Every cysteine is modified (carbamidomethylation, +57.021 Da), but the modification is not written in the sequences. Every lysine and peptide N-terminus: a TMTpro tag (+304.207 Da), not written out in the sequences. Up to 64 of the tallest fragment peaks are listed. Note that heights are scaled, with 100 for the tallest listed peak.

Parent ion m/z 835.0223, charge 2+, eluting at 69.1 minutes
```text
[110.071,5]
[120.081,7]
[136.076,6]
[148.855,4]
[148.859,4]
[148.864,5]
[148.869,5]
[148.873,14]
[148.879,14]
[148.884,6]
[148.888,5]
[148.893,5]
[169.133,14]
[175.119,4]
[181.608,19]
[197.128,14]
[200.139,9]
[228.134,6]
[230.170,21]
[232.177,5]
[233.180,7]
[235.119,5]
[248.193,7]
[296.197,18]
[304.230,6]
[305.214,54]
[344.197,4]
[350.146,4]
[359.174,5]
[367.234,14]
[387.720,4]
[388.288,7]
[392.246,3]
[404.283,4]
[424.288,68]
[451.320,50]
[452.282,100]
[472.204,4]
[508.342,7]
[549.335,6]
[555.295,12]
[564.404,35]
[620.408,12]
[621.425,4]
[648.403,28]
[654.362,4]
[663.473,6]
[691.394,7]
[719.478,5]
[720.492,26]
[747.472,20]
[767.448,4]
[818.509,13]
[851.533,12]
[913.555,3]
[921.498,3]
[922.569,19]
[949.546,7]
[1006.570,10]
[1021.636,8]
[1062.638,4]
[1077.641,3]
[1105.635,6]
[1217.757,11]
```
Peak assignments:
* 451.320 = y1
* 564.404 = y2
* 663.473 = y3
* 720.492 = y4
* 851.533 = y5
* 922.569 = y6
* 1021.636 = y7
* 1217.757 = y9
* 452.282 = b1
* 549.335 = b2
* 648.403 = b3
* 747.472 = b4
* 818.509 = b5
* 949.546 = b6
* 1006.570 = b7
* 1105.635 = b8
* 424.288 = a1
* 620.408 = a3
* 719.478 = a4
* 1077.641 = a8
* 169.133 = int PV-CO
* 197.128 = int PV
* 296.197 = int PVV
* 359.174 = int VAMG
* 367.234 = int PVVA
* 555.295 = int PVVAMG
* 120.081 = F immonium
* 305.214 = cleaved tag
Call: FPVVAMGVLK
Assignment confidence: confident, 99%
PTMs: only the fixed ones; Molecular formula: C67[13C]14H135N13[15N]4O17S; Calculated mass: 1668.0294 Da; Intensity explained: 72%; Backbone bonds with an ion: 9 of 9

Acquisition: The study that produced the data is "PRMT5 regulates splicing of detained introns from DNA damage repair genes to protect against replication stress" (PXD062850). Taxon: Homo sapiens. Conditions of this sample: material: Merkel cell carcinoma cells. Protease used: trypsin. Spectra were recorded on Orbitrap Eclipse using HCD fragmentation.